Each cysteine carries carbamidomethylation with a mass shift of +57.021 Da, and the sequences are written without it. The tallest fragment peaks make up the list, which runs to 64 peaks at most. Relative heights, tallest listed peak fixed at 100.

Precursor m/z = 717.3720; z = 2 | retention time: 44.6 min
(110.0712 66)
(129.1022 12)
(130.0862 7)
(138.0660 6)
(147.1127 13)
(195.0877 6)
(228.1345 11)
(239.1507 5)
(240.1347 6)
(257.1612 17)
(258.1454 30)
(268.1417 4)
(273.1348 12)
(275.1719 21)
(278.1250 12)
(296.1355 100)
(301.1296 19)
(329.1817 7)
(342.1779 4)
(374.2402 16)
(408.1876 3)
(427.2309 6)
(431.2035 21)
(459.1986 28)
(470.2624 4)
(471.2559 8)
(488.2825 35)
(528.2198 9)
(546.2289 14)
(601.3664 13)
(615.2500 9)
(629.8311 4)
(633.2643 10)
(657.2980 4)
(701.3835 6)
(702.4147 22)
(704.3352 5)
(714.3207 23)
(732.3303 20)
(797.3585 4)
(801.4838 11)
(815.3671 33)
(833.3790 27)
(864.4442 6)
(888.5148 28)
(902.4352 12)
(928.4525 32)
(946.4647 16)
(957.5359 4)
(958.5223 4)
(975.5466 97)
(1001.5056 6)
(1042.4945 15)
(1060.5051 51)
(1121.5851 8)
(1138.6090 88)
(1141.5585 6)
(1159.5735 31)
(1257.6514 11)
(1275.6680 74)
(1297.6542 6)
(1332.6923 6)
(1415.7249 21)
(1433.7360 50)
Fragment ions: {"y1 +K": 147.1127, "y2 +Q": 275.1719, "y3 +V": 374.2402, "y4 +N": 488.2825, "y5 +I": 601.3664, "y6 +T": 702.4147, "y7 +V": 801.4838, "y8 +S": 888.5148, "y9 +S": 975.5466, "y10 +Y": 1138.6090, "y11 +H": 1275.6680, "y12 +G": 1332.6923, "b3 +TGH": 296.1355, "b4 +Y": 459.1986, "b5 +S": 546.2289, "b6 +S": 633.2643, "b7 +V": 732.3303, "b8 +T": 833.3790, "b9 +I": 946.4647, "b10 +N": 1060.5051, "b11 +V": 1159.5735, "y1-H2O": 129.1022, "y1-NH3": 130.0862, "y2-H2O": 257.1612, "y2-NH3": 258.1454, "y4-NH3": 471.2559, "y9-H2O": 957.5359, "y9-NH3": 958.5223, "y10-NH3": 1121.5851, "y11-H2O": 1257.6514, "y11-NH3^2": 629.8311, "b3-H2O": 278.1250, "b5-H2O": 528.2198, "b6-H2O": 615.2500, "b7-H2O": 714.3207, "b8-H2O": 815.3671, "b8-H2O^2": 408.1876, "b9-H2O": 928.4525, "b10-H2O": 1042.4945, "b11-H2O": 1141.5585, "a3": 268.1417, "a4": 431.2035, "a7": 704.3352, "parent": 1433.7360, "internal-GH": 195.0877, "internal-IN": 228.1345, "internal-HY-CO": 273.1348, "internal-HY": 301.1296, "internal-TIN": 329.1817, "internal-NVQ": 342.1779, "immonium H": 110.0712}
Call: TGHYSSVTINVQK - 0.99
Elemental formula: C62H100N18O21
Calculated monoisotopic mass: 1432.7310 Da
Precursor mass error: -1.1 ppm
Explained intensity: 93%
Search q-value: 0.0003
Measured neutral mass: 1432.729 Da
Order not fixed by the main ion series: none

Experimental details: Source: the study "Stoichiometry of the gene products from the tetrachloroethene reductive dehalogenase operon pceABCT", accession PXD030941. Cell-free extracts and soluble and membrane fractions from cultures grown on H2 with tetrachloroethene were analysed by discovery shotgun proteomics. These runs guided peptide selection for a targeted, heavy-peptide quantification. The digesting enzyme was trypsin. Acquired on Orbitrap Exploris 480.